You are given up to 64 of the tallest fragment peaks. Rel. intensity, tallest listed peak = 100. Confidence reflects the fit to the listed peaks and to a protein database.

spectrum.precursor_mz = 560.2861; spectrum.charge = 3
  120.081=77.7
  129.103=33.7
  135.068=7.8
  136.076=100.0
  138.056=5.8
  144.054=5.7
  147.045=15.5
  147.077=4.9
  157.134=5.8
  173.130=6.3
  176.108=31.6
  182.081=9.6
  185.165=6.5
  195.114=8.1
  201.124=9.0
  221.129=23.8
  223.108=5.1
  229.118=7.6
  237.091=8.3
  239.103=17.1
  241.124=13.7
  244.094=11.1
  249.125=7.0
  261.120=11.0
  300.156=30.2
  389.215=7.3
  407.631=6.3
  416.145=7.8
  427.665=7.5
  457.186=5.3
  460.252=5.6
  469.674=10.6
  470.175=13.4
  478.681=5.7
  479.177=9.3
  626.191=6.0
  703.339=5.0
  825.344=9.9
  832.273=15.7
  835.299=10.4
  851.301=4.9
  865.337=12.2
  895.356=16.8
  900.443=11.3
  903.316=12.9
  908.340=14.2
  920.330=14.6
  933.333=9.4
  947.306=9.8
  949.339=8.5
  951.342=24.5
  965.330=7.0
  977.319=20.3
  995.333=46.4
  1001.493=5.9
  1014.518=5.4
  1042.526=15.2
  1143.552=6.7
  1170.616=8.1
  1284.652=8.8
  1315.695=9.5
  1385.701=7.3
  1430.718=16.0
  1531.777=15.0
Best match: FTDTERLIGDAAKNQ (almost certain)
Modifications: none
Molecular formula: C71H115N21O26
Share of listed intensity explained: 22%
Bond coverage: 8 of 14
Residues the ladder does not order: T4-I8, G9-A11
Labelled peaks: y1 (147.077) | y2 (261.120) | y3 (389.215) | y3^2 (195.114) | y4 (460.252) | y7 (703.339) | y12 (1315.695) | y13 (1430.718) | y14 (1531.777) | b2 (249.125) | y2-NH3 (244.094) | a2 (221.129) | imm(F) (120.081)

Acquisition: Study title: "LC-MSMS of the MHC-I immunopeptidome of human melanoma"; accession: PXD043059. The biological source of the sample is Homo sapiens. Measurement was carried out with no protease digestion. Data were collected on orbitrap.